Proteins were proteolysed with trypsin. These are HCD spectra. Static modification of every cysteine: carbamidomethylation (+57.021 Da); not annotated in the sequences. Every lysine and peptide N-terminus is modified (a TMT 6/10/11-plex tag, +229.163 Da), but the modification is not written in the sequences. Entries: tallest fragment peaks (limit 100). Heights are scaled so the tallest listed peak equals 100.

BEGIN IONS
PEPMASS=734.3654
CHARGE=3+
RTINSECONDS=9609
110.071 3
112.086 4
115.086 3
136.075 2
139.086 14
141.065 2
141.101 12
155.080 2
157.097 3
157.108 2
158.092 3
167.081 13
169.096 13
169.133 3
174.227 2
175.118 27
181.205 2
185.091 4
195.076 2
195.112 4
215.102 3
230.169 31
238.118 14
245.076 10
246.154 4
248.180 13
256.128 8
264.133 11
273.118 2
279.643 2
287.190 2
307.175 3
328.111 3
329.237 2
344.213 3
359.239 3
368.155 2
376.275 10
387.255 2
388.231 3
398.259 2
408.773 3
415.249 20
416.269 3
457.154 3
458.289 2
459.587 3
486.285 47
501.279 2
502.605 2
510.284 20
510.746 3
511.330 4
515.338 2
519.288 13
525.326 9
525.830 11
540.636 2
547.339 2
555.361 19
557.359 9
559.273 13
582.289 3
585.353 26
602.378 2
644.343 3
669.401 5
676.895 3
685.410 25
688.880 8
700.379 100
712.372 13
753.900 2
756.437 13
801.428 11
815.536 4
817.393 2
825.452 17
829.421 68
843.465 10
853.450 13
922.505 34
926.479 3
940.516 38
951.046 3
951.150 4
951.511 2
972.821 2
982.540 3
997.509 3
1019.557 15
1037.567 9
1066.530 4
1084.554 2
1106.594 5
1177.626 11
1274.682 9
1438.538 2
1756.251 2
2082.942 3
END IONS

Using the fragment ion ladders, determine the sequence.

With a charge of 3+, the precursor at m/z 734.3654 amounts to 2200.074 Da as a neutral molecule.

Take water plus a proton (19.018) as the start and read the y series from the C-terminus:
y1 175.118: +156.100 = R
y2 246.154: +71.036 = A
y3 359.239: +113.085 = L/I
y5 555.361: +196.122 = maybe P + V; order not shown
y6 669.401: +114.040 = N
y7 756.437: +87.036 = S
y8 843.465: +87.028 = S
y9 940.516: +97.051 = P
y10 1037.567: +97.051 = P
Between the last y ion and the whole peptide (MH+): 1163.51 = a gap, left open

For the b series, read from the N-terminus and start from a proton (1.007):
b1 287.190: +286.183 = G with the terminal +229.16
b2 344.213: +57.023 = G
b3 415.249: +71.036 = A
b4 486.285: +71.036 = A
b5 585.353: +99.068 = V
b6 700.379: +115.026 = D
b7 829.421: +129.042 = E
b8 926.479: +97.058 = P
b9 997.509: +71.030 = A

From b 997.509, y 1037.567 and the neutral mass: 167.01 = S(+79.97)

Combined: GGAAVDEPAS(+79.97)PPSSN[196.122]LAR. These steps give only the mass of each gap. L stands for leucine or isoleucine, which have the same mass.

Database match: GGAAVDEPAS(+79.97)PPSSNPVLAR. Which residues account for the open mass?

- PV: calculated 196.121, observed 196.122
Peptide mass: 2200.073 Da (calculated).

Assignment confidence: very strong, 98%
Fragment ions: 112.086 (R-17 immonium) | 141.101 (int. PA-28) | 157.097 (int. PS-28) | 157.108 (y1-18) | 158.092 (y1-17) | 167.081 (int. PS-18) | 169.096 (int. PA) | 175.118 (y1) | 185.091 (int. PS) | 195.112 (int. PP) | 215.102 (int. VD) | 230.169 (tag ion) | 245.076 (int. DE) | 246.154 (y2) | 287.190 (b1) | 344.213 (b2) | 359.239 (y3) | 387.255 (a3) | 415.249 (b3) | 458.289 (a4) | 486.285 (b4) | 510.284 (y10-18^2) | 519.288 (y10^2) | 555.361 (y5) | 557.359 (a5) | 582.289 (int. PSSNPV) | 585.353 (b5) | 669.401 (y6) | 700.379 (b6) | 756.437 (y7) | 801.428 (a7) | 825.452 (y8-18) | 829.421 (b7) | 843.465 (y8) | 922.505 (y9-18) | 926.479 (b8) | 940.516 (y9) | 997.509 (b9) | 1019.557 (y10-18) | 1037.567 (y10) | 1066.530 (b10-98) | 1106.594 (y11-98) | 1177.626 (y12-98) | 1274.682 (y13-98)